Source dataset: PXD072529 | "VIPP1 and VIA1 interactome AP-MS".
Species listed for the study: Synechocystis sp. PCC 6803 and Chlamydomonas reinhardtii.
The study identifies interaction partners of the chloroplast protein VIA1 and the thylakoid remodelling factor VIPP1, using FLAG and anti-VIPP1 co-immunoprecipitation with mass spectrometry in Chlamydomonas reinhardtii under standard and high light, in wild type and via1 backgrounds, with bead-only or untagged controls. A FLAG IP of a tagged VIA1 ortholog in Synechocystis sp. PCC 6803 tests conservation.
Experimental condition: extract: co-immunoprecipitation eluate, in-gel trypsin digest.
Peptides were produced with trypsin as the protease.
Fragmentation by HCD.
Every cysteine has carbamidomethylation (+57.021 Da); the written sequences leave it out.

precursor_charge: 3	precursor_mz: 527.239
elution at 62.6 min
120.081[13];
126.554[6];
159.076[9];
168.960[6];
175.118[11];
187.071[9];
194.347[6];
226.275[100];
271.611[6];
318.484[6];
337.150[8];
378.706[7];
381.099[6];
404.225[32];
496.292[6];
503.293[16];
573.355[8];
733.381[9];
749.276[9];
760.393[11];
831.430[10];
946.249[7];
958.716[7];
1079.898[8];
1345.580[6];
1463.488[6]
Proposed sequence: DASDAM(ox)AAADAAVGTAR - 0.90
Modified residues: oxidation on M6
Matched intensity: 33%
Bonds covered: 6 of 16
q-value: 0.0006
Residues whose order the peaks leave open: D1-A2, S3-A8, D10-A12, G14-A16
Peak annotations:
175.118  y1 +R
404.225  y4 +GTA
503.293  y5 +V
760.393  y8 +DAA
831.430  y9 +A
187.071  b2 +DA
749.276  b8
159.076  a2